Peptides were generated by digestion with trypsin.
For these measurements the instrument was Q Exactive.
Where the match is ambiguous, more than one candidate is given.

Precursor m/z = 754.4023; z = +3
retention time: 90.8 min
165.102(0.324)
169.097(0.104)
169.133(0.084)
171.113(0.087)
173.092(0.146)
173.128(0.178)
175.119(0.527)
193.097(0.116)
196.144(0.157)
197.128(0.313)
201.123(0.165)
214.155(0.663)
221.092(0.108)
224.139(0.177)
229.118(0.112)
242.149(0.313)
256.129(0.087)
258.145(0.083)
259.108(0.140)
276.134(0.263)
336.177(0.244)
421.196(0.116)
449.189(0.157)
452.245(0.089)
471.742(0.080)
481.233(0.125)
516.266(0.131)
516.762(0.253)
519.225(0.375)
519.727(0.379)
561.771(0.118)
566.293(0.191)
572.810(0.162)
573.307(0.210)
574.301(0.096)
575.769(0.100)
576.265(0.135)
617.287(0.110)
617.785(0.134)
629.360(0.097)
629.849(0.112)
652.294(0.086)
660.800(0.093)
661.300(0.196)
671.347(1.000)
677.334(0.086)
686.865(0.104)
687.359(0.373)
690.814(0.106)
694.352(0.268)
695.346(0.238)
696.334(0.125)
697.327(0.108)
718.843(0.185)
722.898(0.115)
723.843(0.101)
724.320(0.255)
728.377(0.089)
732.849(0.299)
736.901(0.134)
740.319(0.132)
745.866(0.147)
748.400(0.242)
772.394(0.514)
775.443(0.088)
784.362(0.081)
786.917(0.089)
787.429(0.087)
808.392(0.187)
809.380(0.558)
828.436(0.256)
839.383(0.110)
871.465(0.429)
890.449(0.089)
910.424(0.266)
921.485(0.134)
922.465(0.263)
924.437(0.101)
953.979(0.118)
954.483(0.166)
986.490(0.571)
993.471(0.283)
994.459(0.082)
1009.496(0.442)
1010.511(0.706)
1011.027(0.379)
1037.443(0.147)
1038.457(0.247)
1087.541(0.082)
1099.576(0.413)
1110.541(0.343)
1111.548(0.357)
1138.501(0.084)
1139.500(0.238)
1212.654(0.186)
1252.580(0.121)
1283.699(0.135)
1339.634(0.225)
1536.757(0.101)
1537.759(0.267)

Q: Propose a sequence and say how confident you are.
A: QIIDQDKHALLDVTPNAVDR
How sure: 99%
Other possibilities: none in contention

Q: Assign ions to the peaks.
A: int. AV = 171.113 | int. VT-CO = 173.128 | y1 = 175.119 | int. VT = 201.123 | a2 = 214.155 | b2-H2O = 224.139 | int. ID = 229.118 | b2 = 242.149 | y6 2+ = 336.177 | b4-H2O = 452.245 | b8-NH3 2+ = 481.233 | b9-H2O 2+ = 516.266 | b9-NH3 2+ = 516.762 | b10-H2O 2+ = 572.810 | b10-NH3 2+ = 573.307 | y5 = 574.301 | b11-NH3 2+ = 629.849 | y6 = 671.347 | b12-H2O 2+ = 686.865 | b12-NH3 2+ = 687.359 | p-H2O 3+ = 748.400 | y7 = 772.394 | b14-H2O 2+ = 786.917 | y8 = 871.465 | y17 2+ = 953.979 | y17 2+ M+1 = 954.483 | y9 = 986.490 | y10 = 1099.576 | y11 = 1212.654 | y12 = 1283.699